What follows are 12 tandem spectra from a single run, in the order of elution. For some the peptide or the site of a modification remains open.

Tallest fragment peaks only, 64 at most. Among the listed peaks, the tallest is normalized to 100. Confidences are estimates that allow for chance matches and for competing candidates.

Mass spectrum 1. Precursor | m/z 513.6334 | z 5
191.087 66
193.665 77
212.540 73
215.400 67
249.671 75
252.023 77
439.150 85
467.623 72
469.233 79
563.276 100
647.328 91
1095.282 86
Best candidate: LTDHSGEYFTSNSTSSLNHHSSR (toss-up, 60%) / something unlisted (toss-up, 40%)
Neutral mass: 2563.131 Da
Annotation:
191.087 66 unknown
193.665 77 unknown
212.540 73 unknown
215.400 67 unknown
249.671 75 unknown
252.023 77 unknown
439.150 85 unknown
467.623 72 unknown
469.233 79 y8++
563.276 100 y10++
647.328 91 unknown
1095.282 86 unknown

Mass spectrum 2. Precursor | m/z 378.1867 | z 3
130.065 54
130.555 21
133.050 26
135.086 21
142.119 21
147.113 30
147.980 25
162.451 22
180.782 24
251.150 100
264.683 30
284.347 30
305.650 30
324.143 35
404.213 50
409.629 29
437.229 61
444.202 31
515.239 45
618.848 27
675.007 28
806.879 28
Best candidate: LHWVESM(+15.99)SK (very likely, 90%)
Calculated monoisotopic mass: 1131.5383 Da; Protein's organism: Saccharomyces cerevisiae; Neutral mass: 1131.538 Da; Order taken from the database: L1-H2, V4-S8
Annotation:
130.065 54 unknown
130.555 21 unknown
133.050 26 unknown
135.086 21 unknown
142.119 21 unknown
147.113 30 y1+
147.980 25 unknown
162.451 22 unknown
180.782 24 unknown
251.150 100 b2+
264.683 30 unknown
284.347 30 unknown
305.650 30 unknown
324.143 35 unknown
404.213 50 y4-CH4SO+
409.629 29 unknown
437.229 61 b3+
444.202 31 unknown
515.239 45 unknown
618.848 27 unknown
675.007 28 unknown
806.879 28 unknown

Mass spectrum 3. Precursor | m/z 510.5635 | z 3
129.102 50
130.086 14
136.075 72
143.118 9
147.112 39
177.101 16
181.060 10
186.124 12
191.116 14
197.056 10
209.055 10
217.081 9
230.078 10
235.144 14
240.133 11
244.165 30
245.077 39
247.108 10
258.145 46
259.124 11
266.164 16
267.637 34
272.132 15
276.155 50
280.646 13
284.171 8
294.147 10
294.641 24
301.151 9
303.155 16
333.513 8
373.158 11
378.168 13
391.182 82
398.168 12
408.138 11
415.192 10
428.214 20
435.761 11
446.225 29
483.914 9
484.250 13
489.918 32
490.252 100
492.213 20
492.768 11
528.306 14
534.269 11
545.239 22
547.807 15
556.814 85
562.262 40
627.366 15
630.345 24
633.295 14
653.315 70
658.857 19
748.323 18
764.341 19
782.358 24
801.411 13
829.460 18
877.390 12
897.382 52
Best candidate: GKDNFADEYVDEK (near certain, 99%)
Calculated monoisotopic mass: 1528.6682 Da; Protein's organism: Saccharomyces cerevisiae; Neutral mass: 1528.669 Da; Order taken from the database: G1-K2
Annotation:
129.102 50 y1-H2O+
130.086 14 y1-NH3+
136.075 72 immonium Y
143.118 9 unknown
147.112 39 y1+
177.101 16 unknown
181.060 10 unknown
186.124 12 b2+
191.116 14 unknown
197.056 10 unknown
209.055 10 unknown
217.081 9 DE-CO internal
230.078 10 DN internal
235.144 14 unknown
240.133 11 unknown
244.165 30 unknown
245.077 39 DE internal
247.108 10 unknown
258.145 46 y2-H2O+
259.124 11 unknown
266.164 16 unknown
267.637 34 unknown
272.132 15 unknown
276.155 50 y2+
280.646 13 unknown
284.171 8 unknown
294.147 10 unknown
294.641 24 unknown
301.151 9 b3+
303.155 16 unknown
333.513 8 unknown
373.158 11 unknown
378.168 13 YVD internal
391.182 82 y3+
398.168 12 b4-NH3+
408.138 11 DEY internal
415.192 10 b4+
428.214 20 unknown
435.761 11 unknown
446.225 29 unknown
483.914 9 unknown
484.250 13 unknown
489.918 32 unknown
490.252 100 y4+
492.213 20 unknown
492.768 11 unknown
528.306 14 unknown
534.269 11 a5+
545.239 22 b5-NH3+
547.807 15 unknown
556.814 85 unknown
562.262 40 b5+
627.366 15 unknown
630.345 24 unknown
633.295 14 b6+
653.315 70 y5+
658.857 19 unknown
748.323 18 b7+
764.341 19 y6-H2O+
782.358 24 y6+
801.411 13 unknown
829.460 18 unknown
877.390 12 unknown
897.382 52 y7+

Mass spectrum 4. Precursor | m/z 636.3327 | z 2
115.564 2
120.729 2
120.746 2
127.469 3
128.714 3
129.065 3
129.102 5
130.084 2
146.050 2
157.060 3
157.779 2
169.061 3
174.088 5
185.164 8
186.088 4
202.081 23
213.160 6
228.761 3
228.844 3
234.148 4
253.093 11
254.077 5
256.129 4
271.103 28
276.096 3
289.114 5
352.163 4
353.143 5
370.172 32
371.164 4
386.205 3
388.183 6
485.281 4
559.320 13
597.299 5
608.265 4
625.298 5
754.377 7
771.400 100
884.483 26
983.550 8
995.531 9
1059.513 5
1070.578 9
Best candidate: NSSVIPDANGGLK (very likely, 90%)
Calculated monoisotopic mass: 1270.6517 Da; Protein's organism: Saccharomyces cerevisiae; Neutral mass: 1270.651 Da; Order taken from the database: N1-S2, P6-D7, A8-K13
Annotation:
115.564 2 unknown
120.729 2 unknown
120.746 2 unknown
127.469 3 unknown
128.714 3 unknown
129.065 3 unknown
129.102 5 y1-H2O+
130.084 2 y1-NH3+
146.050 2 unknown
157.060 3 unknown
157.779 2 unknown
169.061 3 unknown
174.088 5 a2+
185.164 8 VI-CO internal
186.088 4 AN internal
202.081 23 b2+
213.160 6 VI internal
228.761 3 unknown
228.844 3 unknown
234.148 4 unknown
253.093 11 unknown
254.077 5 unknown
256.129 4 unknown
271.103 28 b3-H2O+
276.096 3 unknown
289.114 5 b3+
352.163 4 unknown
353.143 5 unknown
370.172 32 b4-H2O+
371.164 4 unknown
386.205 3 y8++
388.183 6 b4+
485.281 4 unknown
559.320 13 y6+
597.299 5 unknown
608.265 4 unknown
625.298 5 unknown
754.377 7 y8-NH3+
771.400 100 y8+
884.483 26 y9+
983.550 8 y10+
995.531 9 unknown
1059.513 5 unknown
1070.578 9 y11+

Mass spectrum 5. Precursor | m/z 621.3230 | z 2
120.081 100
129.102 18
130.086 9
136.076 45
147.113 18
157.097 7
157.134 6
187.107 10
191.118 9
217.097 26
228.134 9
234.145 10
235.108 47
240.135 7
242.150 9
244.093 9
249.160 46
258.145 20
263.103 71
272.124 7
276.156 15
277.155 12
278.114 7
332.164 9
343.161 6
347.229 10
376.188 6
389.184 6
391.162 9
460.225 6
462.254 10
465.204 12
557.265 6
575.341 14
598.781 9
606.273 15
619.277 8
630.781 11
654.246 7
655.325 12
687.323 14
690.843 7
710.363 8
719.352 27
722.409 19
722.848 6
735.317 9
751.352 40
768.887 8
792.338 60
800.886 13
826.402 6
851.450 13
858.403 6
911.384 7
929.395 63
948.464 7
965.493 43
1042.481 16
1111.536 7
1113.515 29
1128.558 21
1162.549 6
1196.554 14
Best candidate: IYNEFLDLSK (near certain, 99%)
Calculated monoisotopic mass: 1240.6340 Da; Protein's organism: Saccharomyces cerevisiae; Neutral mass: 1240.631 Da; Order taken from the database: none
Annotation:
120.081 100 immonium F
129.102 18 y1-H2O+
130.086 9 y1-NH3+
136.076 45 immonium Y
147.113 18 y1+
157.097 7 unknown
157.134 6 unknown
187.107 10 unknown
191.118 9 unknown
217.097 26 unknown
228.134 9 unknown
234.145 10 y2+
235.108 47 unknown
240.135 7 unknown
242.150 9 unknown
244.093 9 unknown
249.160 46 a2+
258.145 20 unknown
263.103 71 unknown
272.124 7 unknown
276.156 15 unknown
277.155 12 b2+
278.114 7 unknown
332.164 9 unknown
343.161 6 unknown
347.229 10 y3+
376.188 6 FLD internal
389.184 6 unknown
391.162 9 NEF internal
460.225 6 unknown
462.254 10 y4+
465.204 12 unknown
557.265 6 unknown
575.341 14 y5+
598.781 9 unknown
606.273 15 unknown
619.277 8 unknown
630.781 11 unknown
654.246 7 unknown
655.325 12 unknown
687.323 14 unknown
690.843 7 unknown
710.363 8 unknown
719.352 27 unknown
722.409 19 y6+
722.848 6 unknown
735.317 9 unknown
751.352 40 unknown
768.887 8 unknown
792.338 60 unknown
800.886 13 unknown
826.402 6 unknown
851.450 13 y7+
858.403 6 unknown
911.384 7 unknown
929.395 63 unknown
948.464 7 y8-NH3+
965.493 43 y8+
1042.481 16 unknown
1111.536 7 y9-NH3+
1113.515 29 unknown
1128.558 21 y9+
1162.549 6 unknown
1196.554 14 unknown

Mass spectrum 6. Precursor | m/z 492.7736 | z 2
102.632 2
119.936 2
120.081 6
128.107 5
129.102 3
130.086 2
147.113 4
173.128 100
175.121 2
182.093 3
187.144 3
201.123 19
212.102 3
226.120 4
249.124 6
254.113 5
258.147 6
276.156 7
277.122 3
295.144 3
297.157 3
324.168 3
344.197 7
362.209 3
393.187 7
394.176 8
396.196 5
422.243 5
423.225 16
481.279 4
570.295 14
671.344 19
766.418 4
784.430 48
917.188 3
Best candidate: SILTFFEK (near certain, 99%)
Calculated monoisotopic mass: 983.5328 Da; Protein's organism: Saccharomyces cerevisiae; Neutral mass: 983.533 Da; Order taken from the database: S1-I2
Annotation:
102.632 2 unknown
119.936 2 unknown
120.081 6 immonium F
128.107 5 unknown
129.102 3 y1-H2O+
130.086 2 y1-NH3+
147.113 4 y1+
173.128 100 a2+
175.121 2 unknown
182.093 3 unknown
187.144 3 unknown
201.123 19 b2+
212.102 3 unknown
226.120 4 unknown
249.124 6 TF internal
254.113 5 unknown
258.147 6 y2-H2O+
276.156 7 y2+
277.122 3 FE internal
295.144 3 FF internal
297.157 3 unknown
324.168 3 unknown
344.197 7 LTF-H2O internal
362.209 3 LTF internal
393.187 7 unknown
394.176 8 unknown
396.196 5 TFF internal
422.243 5 unknown
423.225 16 y3+
481.279 4 unknown
570.295 14 y4+
671.344 19 y5+
766.418 4 y6-H2O+
784.430 48 y6+
917.188 3 unknown

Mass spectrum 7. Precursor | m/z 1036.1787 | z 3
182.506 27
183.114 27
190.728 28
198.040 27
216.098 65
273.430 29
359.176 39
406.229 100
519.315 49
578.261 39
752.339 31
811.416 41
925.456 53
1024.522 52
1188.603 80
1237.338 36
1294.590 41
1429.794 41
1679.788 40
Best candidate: SQTNFKEEITDASLNLQYVNYEISTAK (very likely, 90%)
Calculated monoisotopic mass: 3105.5142 Da; Protein's organism: Saccharomyces cerevisiae; Neutral mass: 3105.514 Da; Order taken from the database: S1-Q2, T3-F5, K6-Y18, Y21-E22, S24-K27
Annotation:
182.506 27 unknown
183.114 27 unknown
190.728 28 unknown
198.040 27 unknown
216.098 65 b2+
273.430 29 unknown
359.176 39 unknown
406.229 100 y4+
519.315 49 y5+
578.261 39 b5+
752.339 31 unknown
811.416 41 y7+
925.456 53 y8+
1024.522 52 y9+
1188.603 80 unknown
1237.338 36 unknown
1294.590 41 b22++
1429.794 41 unknown
1679.788 40 unknown

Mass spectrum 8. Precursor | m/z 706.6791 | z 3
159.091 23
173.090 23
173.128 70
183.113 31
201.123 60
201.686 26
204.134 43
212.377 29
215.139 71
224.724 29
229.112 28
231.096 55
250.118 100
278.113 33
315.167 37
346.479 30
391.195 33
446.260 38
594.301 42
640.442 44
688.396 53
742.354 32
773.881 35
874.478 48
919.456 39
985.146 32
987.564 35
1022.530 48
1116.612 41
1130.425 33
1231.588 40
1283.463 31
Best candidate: VTELEEDADELWNKLEGK (very likely, 90%)
Calculated monoisotopic mass: 2117.0164 Da; Protein's organism: Saccharomyces cerevisiae; Neutral mass: 2117.015 Da; Order taken from the database: V1-T2, E3-E5, E6-D9, N13-K14, L15-E16, G17-K18
Annotation:
159.091 23 immonium W
173.090 23 unknown
173.128 70 a2+
183.113 31 b2-H2O+
201.123 60 b2+
201.686 26 unknown
204.134 43 y2+
212.377 29 unknown
215.139 71 unknown
224.724 29 unknown
229.112 28 unknown
231.096 55 unknown
250.118 100 unknown
278.113 33 unknown
315.167 37 y3-H2O+
346.479 30 unknown
391.195 33 unknown
446.260 38 y4+
594.301 42 unknown
640.442 44 unknown
688.396 53 y6+
742.354 32 unknown
773.881 35 y13++
874.478 48 y7+
919.456 39 unknown
985.146 32 unknown
987.564 35 y8+
1022.530 48 unknown
1116.612 41 y9+
1130.425 33 unknown
1231.588 40 unknown
1283.463 31 unknown

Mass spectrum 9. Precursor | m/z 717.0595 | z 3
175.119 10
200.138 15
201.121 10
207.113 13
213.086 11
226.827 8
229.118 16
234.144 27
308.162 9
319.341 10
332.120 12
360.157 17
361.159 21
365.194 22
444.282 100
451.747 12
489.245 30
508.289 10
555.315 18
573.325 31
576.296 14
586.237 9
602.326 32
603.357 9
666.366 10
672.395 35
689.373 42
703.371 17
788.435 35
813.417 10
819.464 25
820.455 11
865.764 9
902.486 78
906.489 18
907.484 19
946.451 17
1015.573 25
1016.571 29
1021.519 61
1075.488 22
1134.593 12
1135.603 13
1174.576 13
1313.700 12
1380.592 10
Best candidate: VQHPNIVNLLDSFVEPISK (near certain, 99%)
Calculated monoisotopic mass: 2148.1579 Da; Protein's organism: Saccharomyces cerevisiae; Neutral mass: 2148.157 Da; Order taken from the database: V1-H3, P4-N5, P16-I17, S18-K19
Annotation:
175.119 10 unknown
200.138 15 a2+
201.121 10 unknown
207.113 13 unknown
213.086 11 unknown
226.827 8 unknown
229.118 16 LD internal
234.144 27 y2+
308.162 9 unknown
319.341 10 unknown
332.120 12 unknown
360.157 17 unknown
361.159 21 unknown
365.194 22 b3+
444.282 100 y4+
451.747 12 b8++
489.245 30 unknown
508.289 10 b9++
555.315 18 y5-H2O+
573.325 31 y5+
576.296 14 b5+
586.237 9 unknown
602.326 32 unknown
603.357 9 unknown
666.366 10 unknown
672.395 35 y6+
689.373 42 b6+
703.371 17 unknown
788.435 35 b7+
813.417 10 unknown
819.464 25 y7+
820.455 11 unknown
865.764 9 unknown
902.486 78 b8+
906.489 18 y8+
907.484 19 unknown
946.451 17 unknown
1015.573 25 b9+
1016.571 29 b9+ iso1
1021.519 61 y9+
1075.488 22 unknown
1134.593 12 y10+
1135.603 13 y10+ iso1
1174.576 13 unknown
1313.700 12 b12-NH3+
1380.592 10 unknown

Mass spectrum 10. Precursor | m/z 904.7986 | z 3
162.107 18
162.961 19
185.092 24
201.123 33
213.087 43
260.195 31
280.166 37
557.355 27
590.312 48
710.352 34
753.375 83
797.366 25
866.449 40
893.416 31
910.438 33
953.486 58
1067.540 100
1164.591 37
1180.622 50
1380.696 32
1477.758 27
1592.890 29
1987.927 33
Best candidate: ISLNYFDGLPDPSLLNSLYSNELK (very likely, 90%)
Calculated monoisotopic mass: 2711.3694 Da; Protein's organism: Saccharomyces cerevisiae; Neutral mass: 2711.374 Da; Order taken from the database: I1-S2, L3-G8, L9-L14, S20-E22, L23-K24
Annotation:
162.107 18 unknown
162.961 19 unknown
185.092 24 PS internal
201.123 33 b2+
213.087 43 PD internal
260.195 31 y2+
280.166 37 unknown
557.355 27 unknown
590.312 48 y5+
710.352 34 unknown
753.375 83 y6+
797.366 25 unknown
866.449 40 y7+
893.416 31 b8-NH3+
910.438 33 b8+
953.486 58 y8+
1067.540 100 y9+
1164.591 37 unknown
1180.622 50 y10+
1380.696 32 unknown
1477.758 27 unknown
1592.890 29 unknown
1987.927 33 unknown

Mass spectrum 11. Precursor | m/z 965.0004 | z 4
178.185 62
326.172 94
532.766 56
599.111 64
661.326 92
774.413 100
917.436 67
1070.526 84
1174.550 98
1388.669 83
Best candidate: SLKPSNFINTPEVIETLSGALGSITLEQQQTEQQR (toss-up, 60%) / something unlisted (toss-up, 40%)
Neutral mass: 3855.972 Da
Annotation:
178.185 62 unknown
326.172 94 PEV internal
532.766 56 unknown
599.111 64 unknown
661.326 92 y5+
774.413 100 b7+
917.436 67 y7+
1070.526 84 unknown
1174.550 98 y9+
1388.669 83 y11+

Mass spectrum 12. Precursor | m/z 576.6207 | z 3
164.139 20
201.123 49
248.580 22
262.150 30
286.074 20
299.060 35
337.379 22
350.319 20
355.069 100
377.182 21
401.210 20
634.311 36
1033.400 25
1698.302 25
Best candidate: DIYLFDDVLSAVDSR (toss-up, 60%) / something unlisted (toss-up, 40%)
Neutral mass: 1726.840 Da
Annotation:
164.139 20 unknown
201.123 49 a2+
248.580 22 unknown
262.150 30 y2+
286.074 20 unknown
299.060 35 unknown
337.379 22 unknown
350.319 20 unknown
355.069 100 unknown
377.182 21 y3+
401.210 20 unknown
634.311 36 y6+
1033.400 25 unknown
1698.302 25 unknown

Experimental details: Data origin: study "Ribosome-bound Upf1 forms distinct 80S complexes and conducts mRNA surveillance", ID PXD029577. Source species: Saccharomyces cerevisiae. The study asks when and how the nonsense-mediated mRNA decay factors Upf1, Upf2 and Upf3 associate with ribosomes in yeast. FLAG-tagged wild-type and mutant Upf proteins were immunopurified with their bound ribosomes, and the input and immunopurified ribosome fractions were analysed by mass spectrometry. Biological triplicates of each strain were measured in technical triplicate. Sample conditions: method: Orbitrap Fusion Lumos, C-terminal FLAG tag dataset. Enzyme used for proteolysis: trypsin.